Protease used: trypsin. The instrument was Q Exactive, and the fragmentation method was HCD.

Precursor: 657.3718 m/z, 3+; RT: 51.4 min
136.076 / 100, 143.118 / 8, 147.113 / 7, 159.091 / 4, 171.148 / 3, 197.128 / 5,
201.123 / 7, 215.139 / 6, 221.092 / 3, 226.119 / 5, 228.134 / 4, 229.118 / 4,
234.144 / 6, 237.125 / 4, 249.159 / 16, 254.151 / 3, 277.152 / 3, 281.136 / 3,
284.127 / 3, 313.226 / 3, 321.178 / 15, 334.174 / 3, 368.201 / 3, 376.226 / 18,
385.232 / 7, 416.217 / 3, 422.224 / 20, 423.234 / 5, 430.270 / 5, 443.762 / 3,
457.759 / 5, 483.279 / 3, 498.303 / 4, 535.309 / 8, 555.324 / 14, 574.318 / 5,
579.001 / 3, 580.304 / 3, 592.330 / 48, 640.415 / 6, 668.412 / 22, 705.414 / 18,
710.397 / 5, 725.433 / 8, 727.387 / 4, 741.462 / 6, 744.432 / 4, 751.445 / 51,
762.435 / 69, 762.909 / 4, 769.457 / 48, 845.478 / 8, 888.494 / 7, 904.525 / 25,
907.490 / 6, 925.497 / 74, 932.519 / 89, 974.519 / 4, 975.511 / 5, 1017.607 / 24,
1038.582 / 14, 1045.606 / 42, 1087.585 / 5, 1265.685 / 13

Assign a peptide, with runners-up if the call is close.
RVEIGLTYIYGIGLTSSK
Posterior probability: 0.99

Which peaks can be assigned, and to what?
{"147.11": "y(1)", "234.14": "y(2)", "321.18": "y(3)", "422.22": "y(4)", "535.31": "y(5)", "592.33": "y(6)", "705.41": "y(7)", "762.44": "y(8)", "925.50": "y(9)", "1038.58": "y(10)", "498.30": "b(4)", "555.32": "b(5)", "668.41": "b(6)", "769.46": "b(7)", "385.23": "b(7)^2+", "932.52": "b(8)", "1045.61": "b(9)", "1265.69": "b(11)", "574.32": "y(6)-18", "744.43": "y(8)-18", "751.45": "b(7)-18", "376.23": "b(7)-18^2+", "457.76": "b(8)-18^2+", "640.42": "a(6)", "741.46": "a(7)", "904.53": "a(8)", "1017.61": "a(9)", "197.13": "LT-18 internal", "201.12": "VE-28 internal", "215.14": "LT internal", "221.09": "YG internal", "228.13": "GIG internal", "229.12": "VE internal", "249.16": "YI-28 internal", "277.15": "YI internal", "334.17": "IYG internal", "136.08": "immonium Y"}